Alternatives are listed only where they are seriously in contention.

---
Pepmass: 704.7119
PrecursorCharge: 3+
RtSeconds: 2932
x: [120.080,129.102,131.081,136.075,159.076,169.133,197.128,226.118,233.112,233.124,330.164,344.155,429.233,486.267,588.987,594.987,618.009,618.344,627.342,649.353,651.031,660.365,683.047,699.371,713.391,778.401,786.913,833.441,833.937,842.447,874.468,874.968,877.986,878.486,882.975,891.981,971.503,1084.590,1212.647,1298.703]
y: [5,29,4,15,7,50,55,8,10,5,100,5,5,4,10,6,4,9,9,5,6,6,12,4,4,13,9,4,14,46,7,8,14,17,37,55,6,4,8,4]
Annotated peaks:
233.112: y2
330.164: y3
429.233: y4
159.076: b2
344.155: b4
713.391: b7
649.353: b11++
778.401: b14++
842.447: b15++
891.981: b16++
833.441: b15-H2O++
833.937: b15-NH3++
882.975: b16-H2O++
131.081: a2
169.133: internal VP-CO
197.128: internal VP
Potential peptides: {"GTGQKQIWRIEGSNKVPVD": 0.90}
Molecular formula: C92H150N28O29 | Protein: Gelsolin (GSN, P06396) | Precursor neutral mass: 2111.114 Da | Order not shown by the fragments: G1-T2, G3-Q4, K5-I7, W8-E11, G12-N14, V18-D19

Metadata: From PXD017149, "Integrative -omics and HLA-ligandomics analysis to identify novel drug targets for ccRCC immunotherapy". Taxonomy: Homo sapiens. The samples were not digested with a protease. Run on LTQ Orbitrap, fragmented with HCD.